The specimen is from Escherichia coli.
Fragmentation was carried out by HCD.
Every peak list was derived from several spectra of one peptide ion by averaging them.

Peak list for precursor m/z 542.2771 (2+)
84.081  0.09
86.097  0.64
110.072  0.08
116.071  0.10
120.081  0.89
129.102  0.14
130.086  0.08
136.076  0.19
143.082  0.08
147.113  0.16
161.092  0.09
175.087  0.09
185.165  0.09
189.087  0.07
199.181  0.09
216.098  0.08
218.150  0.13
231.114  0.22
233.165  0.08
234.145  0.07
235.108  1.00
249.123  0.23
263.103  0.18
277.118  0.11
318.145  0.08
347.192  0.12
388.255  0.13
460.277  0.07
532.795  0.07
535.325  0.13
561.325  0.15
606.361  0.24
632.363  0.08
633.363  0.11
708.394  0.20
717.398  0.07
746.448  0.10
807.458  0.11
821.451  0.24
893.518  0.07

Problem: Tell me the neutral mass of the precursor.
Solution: With 1.00728 as the proton mass, (m/z − 1.00728) × 2 = 1082.540 Da.

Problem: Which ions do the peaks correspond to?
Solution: y1 (147.113); y2 (218.150); y4 (388.255); y5 (535.325); y6 (606.361); y8 (821.451); b2 (263.103); y1-H2O (129.102); y1-NH3 (130.086); y7-NH3 (717.398); a2 (235.108); internal SQ (216.098); K-NH3 immonium (84.081); L/I immonium (86.097); F immonium (120.081)

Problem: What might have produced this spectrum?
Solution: DFSQAFGLAK (0.99)